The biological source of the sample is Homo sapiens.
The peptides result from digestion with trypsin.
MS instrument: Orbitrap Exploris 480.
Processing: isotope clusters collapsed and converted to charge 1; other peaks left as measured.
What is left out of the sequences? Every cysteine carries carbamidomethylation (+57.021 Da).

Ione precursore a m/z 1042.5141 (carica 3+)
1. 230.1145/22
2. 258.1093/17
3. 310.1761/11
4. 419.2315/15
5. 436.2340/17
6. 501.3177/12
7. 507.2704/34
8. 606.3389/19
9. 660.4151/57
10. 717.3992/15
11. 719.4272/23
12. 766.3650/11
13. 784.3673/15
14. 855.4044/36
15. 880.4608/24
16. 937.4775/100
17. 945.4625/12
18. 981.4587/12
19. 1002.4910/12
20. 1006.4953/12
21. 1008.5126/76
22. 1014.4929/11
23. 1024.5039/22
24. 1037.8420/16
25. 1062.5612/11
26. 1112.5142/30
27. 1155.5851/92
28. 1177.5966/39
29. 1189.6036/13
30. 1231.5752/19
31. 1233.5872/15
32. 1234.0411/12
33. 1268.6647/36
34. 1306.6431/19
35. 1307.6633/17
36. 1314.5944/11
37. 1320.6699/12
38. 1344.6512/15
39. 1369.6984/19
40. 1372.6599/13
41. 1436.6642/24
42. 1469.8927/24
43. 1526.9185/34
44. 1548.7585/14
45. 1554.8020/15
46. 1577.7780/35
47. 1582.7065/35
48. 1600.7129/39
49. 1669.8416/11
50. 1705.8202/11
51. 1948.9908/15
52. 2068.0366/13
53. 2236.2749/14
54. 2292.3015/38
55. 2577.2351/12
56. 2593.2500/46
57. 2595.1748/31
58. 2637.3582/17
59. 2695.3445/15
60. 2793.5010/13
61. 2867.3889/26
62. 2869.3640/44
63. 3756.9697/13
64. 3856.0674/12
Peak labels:
m/z 436.2340: y4
m/z 507.2704: y5 +A
m/z 606.3389: y6 +V
m/z 719.4272: y7 +L
m/z 1062.5612: y10 +DEV
m/z 1177.5966: y11 +N(+0.98)
m/z 1306.6431: y12 +E
m/z 1548.7585: y14 +IE
m/z 1233.5872: y22²⁺
m/z 660.4151: b6
m/z 1577.7780: b14
m/z 1948.9908: b17 +IEE
m/z 766.3650: y14-NH3²⁺
m/z 2867.3889: y26-NH3
Sequences that fit:
1) KITAFVPNDGCLNFIEEN(+0.98)DEVLVAGFGR (strong)
Monoisotopic mass: 3124.5176 Da
Share of listed intensity explained: 22%
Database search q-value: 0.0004
Taxon: Homo sapiens
Observed mass: 3124.520 Da
Stretches of unproven order: K1-V6, P7-F14, I15-E16, D19-V21, G25-R28